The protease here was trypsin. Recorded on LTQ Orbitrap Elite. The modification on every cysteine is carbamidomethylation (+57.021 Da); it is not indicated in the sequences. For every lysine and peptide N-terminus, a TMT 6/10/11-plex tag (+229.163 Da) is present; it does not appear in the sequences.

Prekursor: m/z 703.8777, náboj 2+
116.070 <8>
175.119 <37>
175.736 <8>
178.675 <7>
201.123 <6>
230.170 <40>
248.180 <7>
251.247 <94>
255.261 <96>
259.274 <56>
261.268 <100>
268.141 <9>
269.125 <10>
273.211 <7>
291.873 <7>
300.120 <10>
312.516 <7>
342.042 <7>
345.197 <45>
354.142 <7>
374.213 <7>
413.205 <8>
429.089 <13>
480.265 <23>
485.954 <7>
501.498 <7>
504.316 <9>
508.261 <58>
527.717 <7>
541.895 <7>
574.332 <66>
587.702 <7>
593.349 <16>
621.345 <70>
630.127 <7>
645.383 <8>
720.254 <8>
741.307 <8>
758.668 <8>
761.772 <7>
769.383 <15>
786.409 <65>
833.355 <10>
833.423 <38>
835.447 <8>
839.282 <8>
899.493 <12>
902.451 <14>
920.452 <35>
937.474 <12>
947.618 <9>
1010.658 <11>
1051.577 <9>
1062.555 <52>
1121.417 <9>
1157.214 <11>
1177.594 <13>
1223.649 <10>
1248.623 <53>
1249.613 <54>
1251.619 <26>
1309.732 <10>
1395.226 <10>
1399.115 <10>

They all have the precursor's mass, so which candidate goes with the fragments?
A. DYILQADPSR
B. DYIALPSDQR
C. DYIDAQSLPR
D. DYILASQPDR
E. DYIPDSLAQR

E, which is DYIPDSLAQR. Matching the b and y ions to the spectrum gives 7 for A, 7 for B, 7 for C, 7 for D and 11 for E.

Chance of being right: 0.99
Interpreted peaks: y1 175.12 | tag ion 230.17 | int. PDS 300.12 | b1 345.20 | y3 374.21 | int. IPDS 413.21 | a2 480.27 | b2 508.26 | y5 574.33 | a3 593.35 | b3 621.35 | y7-17 769.38 | y7 786.41 | b5 833.42 | y8 899.49 | b6-18 902.45 | b6 920.45 | y9 1062.56